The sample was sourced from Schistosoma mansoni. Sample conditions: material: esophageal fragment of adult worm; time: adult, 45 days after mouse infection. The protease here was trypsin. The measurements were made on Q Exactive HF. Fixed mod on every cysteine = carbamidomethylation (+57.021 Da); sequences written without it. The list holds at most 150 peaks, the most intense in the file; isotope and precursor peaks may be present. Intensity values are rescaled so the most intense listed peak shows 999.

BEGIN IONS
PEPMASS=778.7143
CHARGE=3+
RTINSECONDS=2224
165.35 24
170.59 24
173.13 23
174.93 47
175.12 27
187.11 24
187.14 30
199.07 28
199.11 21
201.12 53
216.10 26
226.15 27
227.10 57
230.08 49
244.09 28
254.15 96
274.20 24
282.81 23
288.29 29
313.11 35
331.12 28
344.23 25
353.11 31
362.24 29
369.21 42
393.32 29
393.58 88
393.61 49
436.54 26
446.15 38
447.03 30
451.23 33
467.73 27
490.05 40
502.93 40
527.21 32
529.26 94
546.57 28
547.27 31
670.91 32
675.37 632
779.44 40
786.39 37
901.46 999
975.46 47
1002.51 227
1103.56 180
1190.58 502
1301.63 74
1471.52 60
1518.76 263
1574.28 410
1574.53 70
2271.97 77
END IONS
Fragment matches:
173.13	SL-CO internal
187.11	SV internal
199.11	TP internal
201.12	SL internal
216.10	QS internal
227.10	PE internal
230.08	DN internal
244.09	NE internal
254.15	b3-H2O
344.23	y3-H2O
362.24	y3
446.15	DNES internal
451.23	y8++
529.26	PTDSK internal
675.37	y6
786.39	y7-H2O
901.46	y8
1002.51	y9
1103.56	y10
1190.58	y11
1301.63	y12-NH3
1518.76	y14
Top candidate: GTIDNESVSLQSTTPEPTDSKK
Confidence: highly likely, 90%
Precursor error: -1.0 ppm
Share of listed intensity explained: 69%
Bonds covered: 7 of 21
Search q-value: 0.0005
Protein: serine--tRNA ligase (G4VIZ9)
Residues: 586-607
Organism: Schistosoma mansoni
Stretches of unproven order: G1-V8, S9-Q11, P15-E16, P17-D19, S20-K22